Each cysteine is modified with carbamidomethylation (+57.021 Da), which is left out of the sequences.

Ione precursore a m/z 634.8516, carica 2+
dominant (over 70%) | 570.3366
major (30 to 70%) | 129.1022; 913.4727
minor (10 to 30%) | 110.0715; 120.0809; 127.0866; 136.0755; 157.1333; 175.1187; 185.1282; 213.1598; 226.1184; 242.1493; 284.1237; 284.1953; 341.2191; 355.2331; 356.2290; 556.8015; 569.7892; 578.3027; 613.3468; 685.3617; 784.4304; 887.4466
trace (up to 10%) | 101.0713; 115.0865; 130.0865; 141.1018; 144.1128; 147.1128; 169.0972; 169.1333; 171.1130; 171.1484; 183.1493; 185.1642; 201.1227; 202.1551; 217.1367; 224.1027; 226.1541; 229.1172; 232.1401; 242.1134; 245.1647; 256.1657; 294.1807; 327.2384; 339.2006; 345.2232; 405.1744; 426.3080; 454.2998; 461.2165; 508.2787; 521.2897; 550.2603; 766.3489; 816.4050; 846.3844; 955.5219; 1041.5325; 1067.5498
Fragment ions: 175.1187 -> y1 +R, 345.2232 -> y3 +GL, 570.3366 -> y5 +PQ, 685.3617 -> y6 +D, 784.4304 -> y7 +V, 913.4727 -> y8 +E, 521.2897 -> y9²⁺ +K, 556.8015 -> y10²⁺ +A, 356.2290 -> b3 +[Carbamyl]-LAK, 339.2006 -> b3-NH3, 129.1022 -> a1, 101.0713 -> imm. Q
Rank 1: [Carbamyl]-LAKEVDPQGLR
ID confidence: confident
Molecular formula: C54H93N17O18
Cleavages seen: 8 of 10
Measured neutral mass: 1267.689 Da

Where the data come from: Organism of origin: Homo sapiens. Sample details: strain: LoVo. Protease for the digest: trypsin. Peptides were fragmented with HCD.